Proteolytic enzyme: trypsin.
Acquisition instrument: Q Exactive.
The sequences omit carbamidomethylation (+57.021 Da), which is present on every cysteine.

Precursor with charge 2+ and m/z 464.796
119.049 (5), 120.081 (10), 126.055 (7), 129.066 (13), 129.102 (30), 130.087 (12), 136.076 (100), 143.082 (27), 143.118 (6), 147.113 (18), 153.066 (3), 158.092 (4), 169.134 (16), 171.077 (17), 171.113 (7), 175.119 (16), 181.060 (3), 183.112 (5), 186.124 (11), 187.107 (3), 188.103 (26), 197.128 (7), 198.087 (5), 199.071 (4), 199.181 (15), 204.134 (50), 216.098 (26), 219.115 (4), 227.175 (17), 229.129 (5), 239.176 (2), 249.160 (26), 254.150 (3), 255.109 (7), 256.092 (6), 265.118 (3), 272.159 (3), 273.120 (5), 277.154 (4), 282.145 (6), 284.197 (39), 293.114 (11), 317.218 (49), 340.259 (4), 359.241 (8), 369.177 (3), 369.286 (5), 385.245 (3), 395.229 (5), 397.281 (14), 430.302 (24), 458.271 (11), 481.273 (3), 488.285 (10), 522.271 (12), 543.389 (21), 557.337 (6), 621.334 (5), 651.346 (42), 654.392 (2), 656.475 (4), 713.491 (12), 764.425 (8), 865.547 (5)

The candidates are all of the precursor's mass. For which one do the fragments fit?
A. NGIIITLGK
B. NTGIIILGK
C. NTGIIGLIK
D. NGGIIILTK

B = NTGIIILGK.

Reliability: 99%
Matched peaks:
204.134	y2
317.218	y3
284.197	GII internal
129.102	y1-H2O
188.103	a2
216.098	b2
430.302	y4
543.389	y5
147.113	y1
397.281	GIII internal
713.491	y7
130.087	y1-NH3
186.124	y2-H2O
255.109	b3-H2O
256.092	b3-NH3
273.120	b3
198.087	b2-H2O
199.071	b2-NH3
656.475	y6
340.259	III internal
254.150	TGI-H2O internal
481.273	b5-H2O
385.245	TGII internal
369.177	b4-NH3
187.107	y2-NH3
272.159	TGI internal